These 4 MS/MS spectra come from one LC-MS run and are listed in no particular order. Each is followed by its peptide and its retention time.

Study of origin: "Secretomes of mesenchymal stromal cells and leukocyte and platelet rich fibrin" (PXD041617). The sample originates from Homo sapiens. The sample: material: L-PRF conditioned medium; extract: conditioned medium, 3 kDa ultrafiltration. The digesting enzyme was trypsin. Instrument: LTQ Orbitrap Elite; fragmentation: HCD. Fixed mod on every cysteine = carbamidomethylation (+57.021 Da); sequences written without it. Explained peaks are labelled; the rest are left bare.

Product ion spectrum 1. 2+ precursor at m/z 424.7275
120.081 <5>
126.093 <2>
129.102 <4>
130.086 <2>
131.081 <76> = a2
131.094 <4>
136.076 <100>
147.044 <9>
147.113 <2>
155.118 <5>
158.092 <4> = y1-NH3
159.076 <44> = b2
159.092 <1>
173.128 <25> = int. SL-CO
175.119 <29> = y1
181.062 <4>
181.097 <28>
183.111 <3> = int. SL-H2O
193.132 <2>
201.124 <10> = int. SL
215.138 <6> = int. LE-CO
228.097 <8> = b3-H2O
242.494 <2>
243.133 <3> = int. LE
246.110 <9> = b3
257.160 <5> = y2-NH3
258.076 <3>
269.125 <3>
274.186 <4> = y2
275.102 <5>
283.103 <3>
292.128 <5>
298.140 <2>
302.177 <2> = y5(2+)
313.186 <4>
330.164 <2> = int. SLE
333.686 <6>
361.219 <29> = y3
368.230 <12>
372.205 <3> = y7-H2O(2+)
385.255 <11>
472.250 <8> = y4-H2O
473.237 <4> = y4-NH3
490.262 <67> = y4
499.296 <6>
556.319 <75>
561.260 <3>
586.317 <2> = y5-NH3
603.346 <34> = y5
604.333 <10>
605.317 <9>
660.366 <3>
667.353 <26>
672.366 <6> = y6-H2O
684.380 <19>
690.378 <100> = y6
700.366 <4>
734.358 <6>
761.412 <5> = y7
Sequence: SASLESVR (99%)
Retention time: 25.7 min

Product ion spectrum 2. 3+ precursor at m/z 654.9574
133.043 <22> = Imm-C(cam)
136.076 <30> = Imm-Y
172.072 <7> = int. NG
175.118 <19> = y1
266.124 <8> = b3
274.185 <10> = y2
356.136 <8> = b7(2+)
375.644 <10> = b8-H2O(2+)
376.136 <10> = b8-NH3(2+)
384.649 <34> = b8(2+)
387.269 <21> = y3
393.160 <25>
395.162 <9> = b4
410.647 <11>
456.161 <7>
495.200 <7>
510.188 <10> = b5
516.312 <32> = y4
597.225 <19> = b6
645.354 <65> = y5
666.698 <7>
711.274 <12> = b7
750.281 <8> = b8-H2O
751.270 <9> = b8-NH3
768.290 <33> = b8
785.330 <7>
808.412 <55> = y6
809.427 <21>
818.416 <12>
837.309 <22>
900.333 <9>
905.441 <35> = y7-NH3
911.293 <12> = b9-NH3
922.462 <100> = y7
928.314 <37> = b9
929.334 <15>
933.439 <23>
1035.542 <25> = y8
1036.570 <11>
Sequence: AGHEDSNGCINYEELVR (99%)
Retention time: 55.4 min

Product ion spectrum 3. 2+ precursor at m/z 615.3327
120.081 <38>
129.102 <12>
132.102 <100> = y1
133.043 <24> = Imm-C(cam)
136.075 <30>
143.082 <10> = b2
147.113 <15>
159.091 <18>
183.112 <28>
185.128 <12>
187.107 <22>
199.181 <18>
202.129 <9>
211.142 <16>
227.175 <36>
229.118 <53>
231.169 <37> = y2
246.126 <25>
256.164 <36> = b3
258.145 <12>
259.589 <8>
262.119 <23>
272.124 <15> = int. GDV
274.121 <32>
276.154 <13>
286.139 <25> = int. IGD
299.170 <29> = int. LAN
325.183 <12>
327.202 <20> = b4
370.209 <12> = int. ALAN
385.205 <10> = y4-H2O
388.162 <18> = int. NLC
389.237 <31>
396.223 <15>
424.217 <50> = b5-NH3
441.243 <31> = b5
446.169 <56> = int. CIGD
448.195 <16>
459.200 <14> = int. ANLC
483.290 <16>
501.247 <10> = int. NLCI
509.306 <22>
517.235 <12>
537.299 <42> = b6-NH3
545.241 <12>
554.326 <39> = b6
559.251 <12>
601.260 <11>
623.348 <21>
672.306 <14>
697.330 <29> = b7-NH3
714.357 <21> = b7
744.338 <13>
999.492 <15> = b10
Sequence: AALANLCIGDVI (99%)
Retention time: 145.7 min

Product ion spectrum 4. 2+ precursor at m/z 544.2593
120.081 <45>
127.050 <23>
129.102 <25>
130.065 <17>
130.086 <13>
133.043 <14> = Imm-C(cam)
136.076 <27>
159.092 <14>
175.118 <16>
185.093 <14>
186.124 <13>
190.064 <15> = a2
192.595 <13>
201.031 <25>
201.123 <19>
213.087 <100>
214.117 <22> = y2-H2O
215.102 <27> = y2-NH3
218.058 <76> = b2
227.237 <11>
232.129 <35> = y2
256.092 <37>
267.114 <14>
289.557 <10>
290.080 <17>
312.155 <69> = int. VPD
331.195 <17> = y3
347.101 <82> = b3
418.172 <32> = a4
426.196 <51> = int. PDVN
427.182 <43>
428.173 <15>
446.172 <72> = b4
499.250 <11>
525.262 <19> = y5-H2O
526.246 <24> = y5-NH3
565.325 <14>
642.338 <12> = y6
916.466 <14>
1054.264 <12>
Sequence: GCEVVPDVNV (99%)
Retention time: 87.1 min